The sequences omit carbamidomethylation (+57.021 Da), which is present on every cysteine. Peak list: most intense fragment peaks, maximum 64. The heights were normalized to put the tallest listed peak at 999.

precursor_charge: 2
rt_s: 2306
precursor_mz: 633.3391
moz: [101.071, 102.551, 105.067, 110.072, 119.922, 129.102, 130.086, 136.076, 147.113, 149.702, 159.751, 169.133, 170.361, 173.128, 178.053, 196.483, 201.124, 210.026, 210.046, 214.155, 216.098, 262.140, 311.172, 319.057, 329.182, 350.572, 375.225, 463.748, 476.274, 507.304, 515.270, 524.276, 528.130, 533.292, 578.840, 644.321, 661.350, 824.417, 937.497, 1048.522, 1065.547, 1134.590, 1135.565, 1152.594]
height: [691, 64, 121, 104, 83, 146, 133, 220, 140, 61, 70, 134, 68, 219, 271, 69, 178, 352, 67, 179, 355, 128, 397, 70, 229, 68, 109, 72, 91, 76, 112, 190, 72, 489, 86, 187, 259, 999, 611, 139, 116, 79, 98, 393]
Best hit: ISQIYQGTLDK
Chance of being right: 99%
Theoretical neutral mass: 1264.6663 Da | Precursor mass error: -2.1 ppm | Intensity explained: 75% | Bond coverage: 10 of 10 | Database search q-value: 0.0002 | Observed mass: 1264.664 Da | Residues the ladder does not order: none
Labelled peaks:
* 147.113 = y1 +K
* 262.140 = y2 +D
* 375.225 = y3 +L
* 476.274 = y4 +T
* 533.292 = y5 +G
* 661.350 = y6 +Q
* 824.417 = y7 +Y
* 937.497 = y8 +I
* 1065.547 = y9 +Q
* 1152.594 = y10 +S
* 201.124 = b2 +IS
* 329.182 = b3 +Q
* 129.102 = y1-H2O
* 130.086 = y1-NH3
* 644.321 = y6-NH3
* 1048.522 = y9-NH3
* 524.276 = y9-H2O++
* 1134.590 = y10-H2O
* 1135.565 = y10-NH3
* 311.172 = b3-H2O
* 173.128 = a2
* 216.098 = internal SQ
* 101.071 = imm. Q
* 136.076 = imm. Y

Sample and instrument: Peptides were generated by digestion with trypsin. Spectra were acquired by HCD fragmentation; the instrument was Q Exactive.